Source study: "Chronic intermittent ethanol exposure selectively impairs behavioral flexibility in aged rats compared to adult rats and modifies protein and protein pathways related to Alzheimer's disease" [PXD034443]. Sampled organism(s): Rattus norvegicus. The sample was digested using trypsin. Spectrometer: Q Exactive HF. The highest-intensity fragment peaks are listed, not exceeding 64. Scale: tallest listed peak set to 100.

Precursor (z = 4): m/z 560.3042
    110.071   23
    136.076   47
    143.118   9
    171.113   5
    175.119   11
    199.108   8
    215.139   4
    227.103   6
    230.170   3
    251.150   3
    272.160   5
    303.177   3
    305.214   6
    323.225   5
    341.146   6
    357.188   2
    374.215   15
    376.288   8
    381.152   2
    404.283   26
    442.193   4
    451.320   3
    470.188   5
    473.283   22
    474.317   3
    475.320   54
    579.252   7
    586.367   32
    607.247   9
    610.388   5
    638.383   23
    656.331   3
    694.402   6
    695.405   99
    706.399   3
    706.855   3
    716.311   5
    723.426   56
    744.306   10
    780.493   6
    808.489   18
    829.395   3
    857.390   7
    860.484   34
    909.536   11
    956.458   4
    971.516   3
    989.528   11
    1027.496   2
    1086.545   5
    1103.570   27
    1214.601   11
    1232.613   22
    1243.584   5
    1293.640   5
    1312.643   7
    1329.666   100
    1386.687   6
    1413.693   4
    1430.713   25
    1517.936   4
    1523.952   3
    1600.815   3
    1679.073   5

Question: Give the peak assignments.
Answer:
1329.666  y11
695.405  b4
723.426  y6
475.320  b2
136.076  immonium Y
860.484  y7
586.367  y5
1103.570  y9
404.283  b1
1430.713  y12
110.071  immonium H
638.383  b3
1232.613  y10
473.283  y4
808.489  b5
374.215  y3
909.536  b6
175.119  y1
1214.601  y10-H2O
989.528  y8
744.306  int PENEHH
143.118  int GI-CO
607.247  int PENEH
376.288  a1
199.108  int TP
1312.643  y11-NH3
305.214  intact tag
227.103  int PE
780.493  a5
341.146  int PEN
610.388  a3
470.188  int PENE
171.113  int GI
272.160  int GIT
1086.545  y9-NH3
215.139  int IT
1413.693  y12-NH3
442.193  int TPEN
656.331  y11-H2O++
971.516  y8-H2O
303.177  y2
706.399  y6-NH3
1600.815  y14
251.150  int HL
706.855  y12-H2O++
381.152  int NEH
357.188  y3-NH3

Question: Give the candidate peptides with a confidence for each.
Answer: (+304.21)-VAYGITPENEHHLVAQR
Confidence in the match: 99%

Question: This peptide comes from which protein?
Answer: Transporter (Slc6a2, A6KD51), residues 588 to 604 (not unique: other genes encoding it, 1).

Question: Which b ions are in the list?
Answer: b1, b2, b3, b4, b5 and b6.

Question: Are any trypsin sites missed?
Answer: No site was missed.

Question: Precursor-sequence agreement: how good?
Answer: The deviation from the calculated m/z of 560.3042 is 0.0 ppm.